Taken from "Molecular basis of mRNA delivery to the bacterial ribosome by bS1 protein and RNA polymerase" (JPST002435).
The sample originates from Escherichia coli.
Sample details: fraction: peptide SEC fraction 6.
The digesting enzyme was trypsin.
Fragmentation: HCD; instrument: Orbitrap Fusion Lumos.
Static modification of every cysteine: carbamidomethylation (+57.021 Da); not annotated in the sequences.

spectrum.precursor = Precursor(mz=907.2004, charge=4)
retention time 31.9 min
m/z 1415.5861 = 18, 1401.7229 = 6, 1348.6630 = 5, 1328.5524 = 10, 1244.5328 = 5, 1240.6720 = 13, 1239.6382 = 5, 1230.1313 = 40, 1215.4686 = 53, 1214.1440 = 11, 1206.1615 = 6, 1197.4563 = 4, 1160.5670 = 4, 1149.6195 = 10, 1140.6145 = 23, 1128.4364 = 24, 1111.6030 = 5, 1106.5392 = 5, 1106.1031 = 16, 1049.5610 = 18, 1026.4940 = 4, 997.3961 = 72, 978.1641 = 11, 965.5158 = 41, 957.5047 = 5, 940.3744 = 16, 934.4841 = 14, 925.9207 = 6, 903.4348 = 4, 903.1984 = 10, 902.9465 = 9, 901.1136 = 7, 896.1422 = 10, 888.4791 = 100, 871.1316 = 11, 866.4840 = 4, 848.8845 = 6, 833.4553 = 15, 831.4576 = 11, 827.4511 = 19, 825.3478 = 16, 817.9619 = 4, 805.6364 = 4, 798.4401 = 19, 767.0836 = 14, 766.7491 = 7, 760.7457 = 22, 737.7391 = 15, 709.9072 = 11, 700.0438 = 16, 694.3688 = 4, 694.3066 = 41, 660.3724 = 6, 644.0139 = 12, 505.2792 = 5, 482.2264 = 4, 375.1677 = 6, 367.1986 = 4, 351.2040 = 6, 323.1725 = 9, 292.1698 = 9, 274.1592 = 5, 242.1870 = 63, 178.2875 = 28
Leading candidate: IIAVGHQHHLNVVGWNPGPALSISMGDMPDDGYK
Confidence: secure, 99%
PTMs: none | Chemical formula: C161H245N45O47S2 | Calculated mass: 3624.7606 Da | Share of listed intensity explained: 68% | Backbone bonds with an ion: 17 of 33 | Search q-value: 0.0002 | Species: Escherichia coli | Neutral mass: 3624.772 Da | Residues the ladder does not order: I1-V12, G14-W15, P17-G18, P19-A20, P29-D30, G32-Y33
Peak identities: 323.1725 int PGPA, 367.1986 y3, 482.2264 y4, 644.0139 b18+++, 660.3724 b12++, 694.3066 y6, 700.0438 b20+++, 709.9072 b13++, 737.7391 b21+++, 766.7491 b22+++, 767.0836 b22+++ isotope, 825.3478 y7, 831.4576 b15++, 833.4553 b24+++, 848.8845 y16++, 888.4791 b16++, 896.1422 b26+++, 902.9465 p-NH3++++, 903.1984 p-NH3++++ isotope, 925.9207 y18++, 934.4841 b27+++, 940.3744 y8, 965.5158 b18++, 978.1641 b28+++, 997.3961 y9, 1049.5610 b20++, 1106.1031 b21++, 1128.4364 y10, 1140.6145 b22-H2O++, 1149.6195 b22++, 1160.5670 b33+++, 1197.4563 y11-H2O, 1206.1615 b23++, 1215.4686 y11, 1240.6720 b24-H2O++, 1328.5524 y12, 1415.5861 y13